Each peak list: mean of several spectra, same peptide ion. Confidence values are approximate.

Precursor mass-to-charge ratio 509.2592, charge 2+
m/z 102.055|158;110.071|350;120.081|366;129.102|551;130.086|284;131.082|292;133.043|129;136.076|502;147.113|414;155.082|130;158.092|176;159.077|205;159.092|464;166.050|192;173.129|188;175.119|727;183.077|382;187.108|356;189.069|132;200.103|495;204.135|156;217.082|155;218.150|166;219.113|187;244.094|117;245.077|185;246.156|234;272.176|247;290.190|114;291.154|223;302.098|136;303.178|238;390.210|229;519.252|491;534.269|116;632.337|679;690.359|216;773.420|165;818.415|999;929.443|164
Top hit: AQWIENTR (0.99)
Modifications: none | Calculated monoisotopic mass: 1016.5039 Da | Share of listed intensity explained: 43% | Protein: D-tagatose-1,6-bisphosphate aldolase subunit GatZ (gatZ, P0C8J8) | Organism: Escherichia coli | Stretches of unproven order: A1-Q2, N6-T7
Interpreted peaks:
175.119,y1
390.210,y3
519.252,y4
632.337,y5
818.415,y6
200.103,b2
158.092,y1-NH3
929.443,y7-NH3
183.077,b2-NH3
244.094,int EN
102.055,immonium E
159.092,immonium W

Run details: The sample is from Escherichia coli. Fragmentation by HCD.